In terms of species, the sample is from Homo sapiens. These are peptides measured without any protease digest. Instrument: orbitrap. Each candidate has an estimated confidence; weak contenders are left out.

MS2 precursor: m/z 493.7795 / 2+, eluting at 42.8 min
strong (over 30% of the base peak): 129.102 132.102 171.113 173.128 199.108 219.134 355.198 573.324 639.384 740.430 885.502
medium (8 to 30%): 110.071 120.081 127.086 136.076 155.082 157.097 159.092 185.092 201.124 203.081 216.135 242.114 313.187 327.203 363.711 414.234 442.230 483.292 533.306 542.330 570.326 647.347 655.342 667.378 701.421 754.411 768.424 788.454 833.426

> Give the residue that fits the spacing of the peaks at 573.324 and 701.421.
The gap amounts to 128.097; the matching residue is lysine (K) at residue mass 128.095.

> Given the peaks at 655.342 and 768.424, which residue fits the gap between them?
Gap of 113.082 observed, consistent with residue mass 113.084 for leucine or isoleucine (L/I).

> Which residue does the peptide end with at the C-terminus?
Leucine or isoleucine, written L/I.

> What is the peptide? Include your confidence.
TPSKPSGLSL 99%

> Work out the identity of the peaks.
132.102 → y1
219.134 → y2
573.324 → y6
701.421 → y7
788.454 → y8
885.502 → y9
199.108 → b2
414.234 → b4
655.342 → b7
768.424 → b8
201.124 → y2-H2O
171.113 → a2
740.430 → a8
157.097 → internal-PS-CO
185.092 → internal-PS
216.135 → internal-SK
242.114 → internal-PSG
313.187 → internal-PSK
355.198 → internal-PSGL
442.230 → internal-PSGLS

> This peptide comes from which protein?
Zinc finger protein 830 (ZNF830, Q96NB3), residues 146 to 155.